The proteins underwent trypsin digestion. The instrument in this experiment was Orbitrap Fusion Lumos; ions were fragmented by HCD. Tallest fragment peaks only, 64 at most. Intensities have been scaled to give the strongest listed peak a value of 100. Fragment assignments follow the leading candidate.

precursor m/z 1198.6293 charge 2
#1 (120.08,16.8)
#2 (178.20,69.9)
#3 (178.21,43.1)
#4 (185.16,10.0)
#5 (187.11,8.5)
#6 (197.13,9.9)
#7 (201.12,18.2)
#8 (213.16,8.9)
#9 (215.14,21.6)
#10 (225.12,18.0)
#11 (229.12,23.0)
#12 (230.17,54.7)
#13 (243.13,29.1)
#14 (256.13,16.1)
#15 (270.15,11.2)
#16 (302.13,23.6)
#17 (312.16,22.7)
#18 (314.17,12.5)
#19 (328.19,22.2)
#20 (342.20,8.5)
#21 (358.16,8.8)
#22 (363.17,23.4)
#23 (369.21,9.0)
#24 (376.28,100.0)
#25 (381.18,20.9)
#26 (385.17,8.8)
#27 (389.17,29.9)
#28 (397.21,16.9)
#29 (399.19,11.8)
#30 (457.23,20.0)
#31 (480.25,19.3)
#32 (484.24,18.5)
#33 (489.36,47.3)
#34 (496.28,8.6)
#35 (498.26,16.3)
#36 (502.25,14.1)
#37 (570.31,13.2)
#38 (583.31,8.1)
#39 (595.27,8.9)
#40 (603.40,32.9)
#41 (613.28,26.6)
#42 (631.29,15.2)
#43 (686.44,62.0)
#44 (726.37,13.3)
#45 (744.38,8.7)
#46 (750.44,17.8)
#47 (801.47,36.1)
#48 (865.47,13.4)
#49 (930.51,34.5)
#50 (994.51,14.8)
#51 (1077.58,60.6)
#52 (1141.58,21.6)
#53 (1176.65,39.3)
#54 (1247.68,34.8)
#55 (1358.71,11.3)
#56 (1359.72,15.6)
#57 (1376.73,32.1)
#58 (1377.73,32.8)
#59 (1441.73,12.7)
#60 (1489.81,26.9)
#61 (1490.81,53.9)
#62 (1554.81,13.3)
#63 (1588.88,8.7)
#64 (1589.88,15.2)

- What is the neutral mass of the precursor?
  2395.244 Da, the result of (m/z minus 1.00728) times 2.

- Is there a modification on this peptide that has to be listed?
  Yes, list oxidation on M16 and a TMT 6/10/11-plex tag on K19.

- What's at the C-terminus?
  Residue: lysine (K).

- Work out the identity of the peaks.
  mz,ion
376.28,y1
489.36,y2
603.40,y3
750.44,y4
865.47,y5
994.51,y6
1141.58,y7
243.13,b2
631.29,b6
744.38,b7
686.44,y4-CH4SO
801.47,y5-CH4SO
930.51,y6-CH4SO
1077.58,y7-CH4SO
1176.65,y8-CH4SO
1247.68,y9-CH4SO
1376.73,y10-CH4SO
1489.81,y11-CH4SO
1588.88,y12-CH4SO
225.12,b2-H2O
312.16,b3-H2O
399.19,b4-H2O
498.26,b5-H2O
613.28,b6-H2O
726.37,b7-H2O
215.14,a2
302.13,SVD internal
314.17,IEA internal
328.19,VDL internal
342.20,VIE internal
389.17,SSVD internal
120.08,imm(F)
230.17,cleaved tag
1377.73,y10-CH4SO isotope
1589.88,y12-CH4SO isotope

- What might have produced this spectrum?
    ELSSVDLVIEAVFEDM[+15.9949]NLK[+229.1629] 99%

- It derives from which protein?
  Peroxisomal bifunctional enzyme (Ehhadh, Q9DBM2), residues 366 to 384.

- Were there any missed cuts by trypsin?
  Zero.

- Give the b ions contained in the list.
  b2, b6 and b7.

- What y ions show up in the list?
  y1, y2, y3, y4, y5, y6 and y7.